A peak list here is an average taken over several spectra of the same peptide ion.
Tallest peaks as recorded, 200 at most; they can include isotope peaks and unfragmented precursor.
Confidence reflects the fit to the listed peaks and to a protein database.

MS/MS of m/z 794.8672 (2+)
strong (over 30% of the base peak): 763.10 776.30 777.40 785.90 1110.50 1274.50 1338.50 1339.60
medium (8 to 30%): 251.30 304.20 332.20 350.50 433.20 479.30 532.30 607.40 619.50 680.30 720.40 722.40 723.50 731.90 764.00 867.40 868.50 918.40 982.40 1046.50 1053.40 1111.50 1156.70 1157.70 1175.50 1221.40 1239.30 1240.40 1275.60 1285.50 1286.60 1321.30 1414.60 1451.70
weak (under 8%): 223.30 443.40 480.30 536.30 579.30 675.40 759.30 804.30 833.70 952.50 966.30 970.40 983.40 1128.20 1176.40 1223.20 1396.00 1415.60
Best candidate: HIVEGADM(+15.99)TSVEER 99%
Theoretical neutral mass: 1587.7199 Da
Share of listed intensity explained: 57%
Source protein: ATP-dependent RNA helicase ded1 (ded1, O13370)
Location: 352-365
Species: Schizosaccharomyces pombe
Residues whose order the peaks leave open: V3-E4
Annotation: y2 at 304.20; y3 at 433.20; y4 at 532.30; y6 at 720.40; y7 at 867.40; y8 at 982.40; y9 at 1053.40; y10 at 1110.50; y12 at 1338.50; y13 at 1451.70; b2 at 251.30; b4 at 479.30; b5 at 536.30; b6 at 607.40; b7 at 722.40; b9 at 970.40; b11 at 1156.70; b12 at 1285.50; b13 at 1414.60; b3-H2O at 332.20; b9-H2O at 952.50; a2 at 223.30; a6 at 579.30; precursor-H2O^2 at 785.90; b7 iso1 at 723.50; y7 iso1 at 868.50; y8 iso1 at 983.40; y10 iso1 at 1111.50; b11 iso1 at 1157.70; b12 iso1 at 1286.60; y12 iso1 at 1339.60; b13 iso1 at 1415.60

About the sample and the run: Sample organism: Schizosaccharomyces pombe. Note that fragmentation was by CID. Fragment m/z values are accurate only to about 0.5.